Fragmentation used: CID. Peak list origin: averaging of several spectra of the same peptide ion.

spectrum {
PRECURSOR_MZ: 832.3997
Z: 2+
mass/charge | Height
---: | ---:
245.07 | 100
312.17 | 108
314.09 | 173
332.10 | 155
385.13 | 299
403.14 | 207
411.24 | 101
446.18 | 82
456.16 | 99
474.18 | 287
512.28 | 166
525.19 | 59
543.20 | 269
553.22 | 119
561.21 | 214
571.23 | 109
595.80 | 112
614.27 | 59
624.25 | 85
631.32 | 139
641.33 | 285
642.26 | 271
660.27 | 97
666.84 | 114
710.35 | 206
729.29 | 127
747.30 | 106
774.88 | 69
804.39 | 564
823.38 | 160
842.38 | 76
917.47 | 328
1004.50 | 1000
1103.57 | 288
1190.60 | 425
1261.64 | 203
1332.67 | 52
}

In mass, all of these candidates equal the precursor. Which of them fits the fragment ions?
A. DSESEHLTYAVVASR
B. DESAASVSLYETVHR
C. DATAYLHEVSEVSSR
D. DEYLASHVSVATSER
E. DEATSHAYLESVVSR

Select B (DESAASVSLYETVHR). In terms of matched b and y ions, the counts are 4 for A, 23 for B, 1 for C, 3 for D and 4 for E.

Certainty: 99%
Identified fragments: 312.17 y2, 411.24 y3, 512.28 y4, 641.33 y5, 804.39 y6, 917.47 y7, 1004.50 y8, 1103.57 y9, 1190.60 y10, 595.80 y10++, 1261.64 y11, 631.32 y11++, 1332.67 y12, 666.84 y12++, 710.35 y13++, 774.88 y14++, 245.07 b2, 332.10 b3, 403.14 b4, 474.18 b5, 561.21 b6, 660.27 b7, 747.30 b8, 314.09 b3-H2O, 385.13 b4-H2O, 456.16 b5-H2O, 543.20 b6-H2O, 642.26 b7-H2O, 729.29 b8-H2O, 842.38 b9-H2O, 446.18 a5, 823.38 precursor-H2O++